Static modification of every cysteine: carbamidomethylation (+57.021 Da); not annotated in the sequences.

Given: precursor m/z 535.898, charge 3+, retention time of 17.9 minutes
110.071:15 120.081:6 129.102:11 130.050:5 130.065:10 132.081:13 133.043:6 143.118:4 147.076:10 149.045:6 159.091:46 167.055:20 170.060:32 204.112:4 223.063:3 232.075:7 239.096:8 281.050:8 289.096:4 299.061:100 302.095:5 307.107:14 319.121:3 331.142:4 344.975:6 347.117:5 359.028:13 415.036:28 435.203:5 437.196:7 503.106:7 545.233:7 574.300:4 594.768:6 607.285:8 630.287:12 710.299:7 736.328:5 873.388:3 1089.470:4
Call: WCAVSEHEATKCQ (99%)
Modifications: only the fixed ones
Calculated monoisotopic mass: 1604.6712 Da
Share of listed intensity explained: 37%
Bonds covered: 10 of 12
Protein: Serotransferrin (TF, P02787)
Protein's organism: Homo sapiens
Marked peaks: 159.091 (imm W), 110.071 (imm H), 307.107 (y(2)), 630.287 (y(11)(2+)), 147.076 (y(1)), 607.285 (y(5)), 710.299 (y(12)(2+)), 545.233 (y(9)(2+)), 437.196 (y(7)(2+)), 133.043 (imm C(cam)), 594.768 (y(10)(2+)), 130.050 (y(1)-NH3), 435.203 (y(3)), 736.328 (y(6)), 347.117 (b(2)), 1089.470 (y(9)), 289.096 (y(2)-H2O), 331.142 (int CAV), 319.121 (a(2)), 873.388 (y(7))

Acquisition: Taxon: Homo sapiens. Experimental condition: material: urine; clinical group: healthy; extract: protein fraction (ultrafiltration retentate, digested); fraction: fraction 6; method: LC-MS/MS, Q Exactive. Fragment ions were generated by HCD.